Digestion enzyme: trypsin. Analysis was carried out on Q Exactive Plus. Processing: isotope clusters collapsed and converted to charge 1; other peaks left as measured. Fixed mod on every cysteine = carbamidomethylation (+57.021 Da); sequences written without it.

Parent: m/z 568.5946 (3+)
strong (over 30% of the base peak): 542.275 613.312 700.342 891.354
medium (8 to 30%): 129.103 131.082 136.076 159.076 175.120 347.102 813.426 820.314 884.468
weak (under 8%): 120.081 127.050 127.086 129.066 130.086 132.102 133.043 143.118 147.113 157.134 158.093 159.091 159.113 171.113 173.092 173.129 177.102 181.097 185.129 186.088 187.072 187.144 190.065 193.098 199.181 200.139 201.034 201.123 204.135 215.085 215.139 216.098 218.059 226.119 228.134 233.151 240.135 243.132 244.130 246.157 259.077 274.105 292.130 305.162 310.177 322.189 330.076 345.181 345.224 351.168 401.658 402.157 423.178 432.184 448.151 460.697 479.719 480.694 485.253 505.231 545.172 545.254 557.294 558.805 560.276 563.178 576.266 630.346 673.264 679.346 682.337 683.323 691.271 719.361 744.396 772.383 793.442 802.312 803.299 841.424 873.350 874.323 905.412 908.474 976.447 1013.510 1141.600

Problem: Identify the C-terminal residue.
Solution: Arginine, written R.

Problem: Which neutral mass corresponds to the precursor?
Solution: 1702.762 Da, which is the difference m/z − 1.00728 multiplied by 3.

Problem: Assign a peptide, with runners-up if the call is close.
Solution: {"CGETDKEAISAGYFR": "99%"}

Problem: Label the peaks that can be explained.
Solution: 120.081: F immonium, 129.066: internal-AG, 131.082: internal-SA-CO, 133.043: a1+, 136.076: Y immonium, 157.134: internal-AI-CO, 158.093: y1-NH3+, 159.076: internal-SA, 173.129: internal-IS-CO, 175.120: y1+, 185.129: internal-AI, 187.072: internal-GE, 190.065: a2+, 201.123: internal-IS, 216.098: internal-SAG, 218.059: b2+, 243.132: y3++, 244.130: internal-DK, 292.130: internal-AGY, 305.162: y2-NH3+, 322.189: y2+, 345.181: internal-TDK, 347.102: b3+, 401.658: b7-H2O++, 448.151: b4+, 485.253: y3+, 542.275: y4+, 545.172: b5-H2O+, 563.178: b5+, 613.312: y5+, 673.264: b6-H2O+, 679.346: y12++, 682.337: y6-H2O+, 683.323: y6-NH3+, 691.271: b6+, 700.342: y6+, 772.383: y14++, 802.312: b7-H2O+, 803.299: b7-NH3+, 813.426: y7+, 820.314: b7+, 873.350: b8-H2O+, 874.323: b8-NH3+, 884.468: y8+, 891.354: b8+, 1013.510: y9+, 1141.600: y10+

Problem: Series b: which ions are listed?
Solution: b2, b3, b4, b5, b6, b7 and b8.

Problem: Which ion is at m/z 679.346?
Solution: That peak, m/z 679.346, is y12++: the last 12 residues (TDKEAISAGYFR), charge 2+.